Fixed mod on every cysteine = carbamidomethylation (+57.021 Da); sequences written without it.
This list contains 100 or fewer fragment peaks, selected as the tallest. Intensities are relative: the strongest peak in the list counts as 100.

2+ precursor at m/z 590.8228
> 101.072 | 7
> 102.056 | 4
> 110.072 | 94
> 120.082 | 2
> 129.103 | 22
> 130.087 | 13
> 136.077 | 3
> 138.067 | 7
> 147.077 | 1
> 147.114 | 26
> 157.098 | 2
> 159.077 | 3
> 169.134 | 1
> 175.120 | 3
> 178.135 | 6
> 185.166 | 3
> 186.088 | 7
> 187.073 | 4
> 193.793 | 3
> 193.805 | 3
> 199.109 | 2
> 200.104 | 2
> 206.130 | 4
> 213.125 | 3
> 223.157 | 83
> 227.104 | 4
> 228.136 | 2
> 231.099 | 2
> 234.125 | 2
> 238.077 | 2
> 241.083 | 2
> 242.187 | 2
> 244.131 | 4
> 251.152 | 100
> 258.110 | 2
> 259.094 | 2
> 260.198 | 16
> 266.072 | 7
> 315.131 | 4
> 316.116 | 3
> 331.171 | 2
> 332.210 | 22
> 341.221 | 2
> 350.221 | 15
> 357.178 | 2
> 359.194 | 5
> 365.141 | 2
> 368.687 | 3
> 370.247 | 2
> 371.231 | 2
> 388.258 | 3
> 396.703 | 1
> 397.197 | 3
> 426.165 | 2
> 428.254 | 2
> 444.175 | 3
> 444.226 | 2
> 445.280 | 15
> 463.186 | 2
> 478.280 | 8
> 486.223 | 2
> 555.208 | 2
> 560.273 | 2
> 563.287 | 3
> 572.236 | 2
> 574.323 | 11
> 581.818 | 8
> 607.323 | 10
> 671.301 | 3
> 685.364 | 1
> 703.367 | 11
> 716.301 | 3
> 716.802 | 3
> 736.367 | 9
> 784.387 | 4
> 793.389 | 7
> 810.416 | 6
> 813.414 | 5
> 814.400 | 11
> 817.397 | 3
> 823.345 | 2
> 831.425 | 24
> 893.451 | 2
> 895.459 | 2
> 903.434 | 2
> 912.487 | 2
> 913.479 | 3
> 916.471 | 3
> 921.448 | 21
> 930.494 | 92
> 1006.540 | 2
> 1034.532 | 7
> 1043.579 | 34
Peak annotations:
147.114	y1+
260.198	y2+
388.258	y3+
445.280	y4+
574.323	y5+
703.367	y6+
831.425	y7+
930.494	y8+
1043.579	y9+
251.152	b2+
350.221	b3+
478.280	b4+
607.323	b5+
736.367	b6+
368.687	b6++
793.389	b7+
397.197	b7++
921.448	b8+
1034.532	b9+
129.103	y1-H2O+
130.087	y1-NH3+
242.187	y2-H2O+
370.247	y3-H2O+
371.231	y3-NH3+
428.254	y4-NH3+
813.414	y7-H2O+
814.400	y7-NH3+
912.487	y8-H2O+
332.210	b3-H2O+
903.434	b8-H2O+
223.157	a2+
893.451	a8+
1006.540	a9+
581.818	prec-H2O++
159.077	int(EG-CO)
186.088	int(GQ)
187.073	int(EG)
228.136	int(VQ)
231.099	int(Q[Deamidated]E-CO)
241.083	int(Q[Deamidated]E-H2O)
258.110	int(QQ[Deamidated])
259.094	int(Q[Deamidated]E)
315.131	int(EGQ)
316.116	int(Q[Deamidated]EG)
341.221	int(LVQ)
357.178	int(VQQ[Deamidated])
444.175	int(QQ[Deamidated]EG)
486.223	int(VQQ[Deamidated]E)
101.072	imm. Q
102.056	imm. E
110.072	imm. H
Potential peptides:
#1 HLVQQ[Deamidated]EGQLK, 99%
Modified residues: deamidation on Q5
Error: +5.3 ppm
Share of listed intensity explained: 86%
Cleavages seen: 9 of 9
Organism: Homo sapiens
Observed mass: 1179.631 Da

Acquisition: The specimen is from Homo sapiens. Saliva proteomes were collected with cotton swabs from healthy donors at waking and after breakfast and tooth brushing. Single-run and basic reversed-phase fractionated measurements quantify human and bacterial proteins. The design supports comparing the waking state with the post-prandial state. Conditions of this sample: material: saliva; clinical group: healthy. Proteins were proteolysed with trypsin. The fragments were produced by HCD.